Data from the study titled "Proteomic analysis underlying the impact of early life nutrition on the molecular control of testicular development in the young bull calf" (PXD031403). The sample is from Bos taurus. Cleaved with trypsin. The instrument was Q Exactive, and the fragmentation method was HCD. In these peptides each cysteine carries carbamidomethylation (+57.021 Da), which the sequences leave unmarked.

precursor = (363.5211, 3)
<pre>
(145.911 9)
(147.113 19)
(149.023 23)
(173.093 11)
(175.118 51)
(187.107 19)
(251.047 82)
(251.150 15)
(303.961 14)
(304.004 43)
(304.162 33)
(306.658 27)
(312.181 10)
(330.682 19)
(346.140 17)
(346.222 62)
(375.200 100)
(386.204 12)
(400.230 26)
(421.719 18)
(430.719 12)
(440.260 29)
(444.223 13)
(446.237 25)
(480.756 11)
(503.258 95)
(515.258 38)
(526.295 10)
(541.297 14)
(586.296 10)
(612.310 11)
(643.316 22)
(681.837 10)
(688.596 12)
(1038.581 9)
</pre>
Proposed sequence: KWEAAGAAER - near certain, 99%
Mods: none | Calculated mass: 1087.5411 Da | Mass error: +0.4 ppm | Bond coverage: 7 of 9 | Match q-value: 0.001 | Neutral mass: 1087.541 Da
Annotated peaks:
<pre>
(145.911 9) "none"
(147.113 19) "none"
(149.023 23) "none"
(173.093 11) "none"
(175.118 51) "y1"
(187.107 19) "none"
(251.047 82) "none"
(251.150 15) "none"
(303.961 14) "none"
(304.004 43) "none"
(304.162 33) "y2"
(306.658 27) "none"
(312.181 10) "none"
(330.682 19) "none"
(346.140 17) "none"
(346.222 62) "none"
(375.200 100) "y3"
(386.204 12) "none"
(400.230 26) "none"
(421.719 18) "none"
(430.719 12) "none"
(440.260 29) "none"
(444.223 13) "b3"
(446.237 25) "y4"
(480.756 11) "none"
(503.258 95) "y5"
(515.258 38) "b4"
(526.295 10) "none"
(541.297 14) "none"
(586.296 10) "b5"
(612.310 11) "none"
(643.316 22) "b6"
(681.837 10) "none"
(688.596 12) "none"
(1038.581 9) "none"
</pre>